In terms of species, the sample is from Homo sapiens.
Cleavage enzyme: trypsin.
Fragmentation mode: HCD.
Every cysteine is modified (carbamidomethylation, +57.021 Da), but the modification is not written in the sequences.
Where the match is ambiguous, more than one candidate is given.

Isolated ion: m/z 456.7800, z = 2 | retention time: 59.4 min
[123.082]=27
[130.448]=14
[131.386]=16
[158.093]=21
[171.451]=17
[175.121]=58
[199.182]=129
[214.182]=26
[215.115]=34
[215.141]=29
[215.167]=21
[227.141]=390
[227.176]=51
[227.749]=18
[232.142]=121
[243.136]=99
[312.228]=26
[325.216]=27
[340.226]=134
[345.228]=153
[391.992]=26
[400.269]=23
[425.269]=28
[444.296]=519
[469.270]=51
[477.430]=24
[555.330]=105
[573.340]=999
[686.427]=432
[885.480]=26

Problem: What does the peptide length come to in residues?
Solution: It has 8 residues.

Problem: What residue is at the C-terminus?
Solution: Arginine, R.

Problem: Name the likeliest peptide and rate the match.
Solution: (ac)-ALLEVLGR (99%)

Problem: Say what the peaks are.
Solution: {"175.121": "y1 +R", "232.142": "y2 +G", "345.228": "y3 +L", "444.296": "y4 +V", "573.340": "y5 +E", "686.427": "y6 +L", "227.141": "b2 +(ac)-AL", "340.226": "b3 +L", "469.270": "b4 +E", "158.093": "y1-NH3", "215.115": "y2-NH3", "555.330": "y5-H2O", "312.228": "a3", "199.182": "internal LL-CO", "215.141": "internal LE-CO", "227.176": "internal LL", "243.136": "internal LE"}

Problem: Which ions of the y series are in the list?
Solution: y1, y2, y3, y4, y5 and y6.

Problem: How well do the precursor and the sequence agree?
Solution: A theoretical m/z of 456.7793 puts the error at +1.6 ppm.

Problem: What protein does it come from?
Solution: Hydroxyacylglutathione hydrolase, mitochondrial (HAGH, Q16775), residues 203 to 210.

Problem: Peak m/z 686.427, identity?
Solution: m/z 686.427 is due to y6, that is, the last 6 residues (LEVLGR), charge 1+.